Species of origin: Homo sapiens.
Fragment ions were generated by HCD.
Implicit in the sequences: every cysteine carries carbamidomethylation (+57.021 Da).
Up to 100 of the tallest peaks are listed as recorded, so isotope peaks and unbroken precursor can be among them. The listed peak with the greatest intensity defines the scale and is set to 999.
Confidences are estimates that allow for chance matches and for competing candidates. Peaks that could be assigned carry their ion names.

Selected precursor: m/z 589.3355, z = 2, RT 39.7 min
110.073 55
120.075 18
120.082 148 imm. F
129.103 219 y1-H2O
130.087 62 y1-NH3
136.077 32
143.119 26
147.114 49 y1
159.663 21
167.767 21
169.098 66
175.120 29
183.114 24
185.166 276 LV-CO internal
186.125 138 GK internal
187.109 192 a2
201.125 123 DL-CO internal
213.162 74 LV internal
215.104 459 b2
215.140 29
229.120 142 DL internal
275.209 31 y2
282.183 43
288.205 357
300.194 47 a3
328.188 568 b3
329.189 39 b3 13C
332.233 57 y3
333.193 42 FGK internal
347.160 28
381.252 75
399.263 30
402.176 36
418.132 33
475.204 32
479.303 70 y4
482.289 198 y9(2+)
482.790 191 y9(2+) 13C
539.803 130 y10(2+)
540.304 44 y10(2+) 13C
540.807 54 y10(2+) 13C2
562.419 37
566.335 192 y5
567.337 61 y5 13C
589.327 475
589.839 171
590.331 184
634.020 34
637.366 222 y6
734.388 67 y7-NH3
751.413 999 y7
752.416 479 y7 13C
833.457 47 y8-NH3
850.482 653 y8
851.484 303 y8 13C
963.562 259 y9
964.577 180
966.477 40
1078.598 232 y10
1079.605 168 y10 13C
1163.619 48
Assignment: VDLVNASFGKK
Confidence: 99%
Formula: C53H88N14O16
Monoisotopic mass: 1176.6503 Da
Cleavages seen: 10 of 10
From protein: N-acetylglutamate synthase, mitochondrial (NAGS, Q8N159)
Protein's organism: Homo sapiens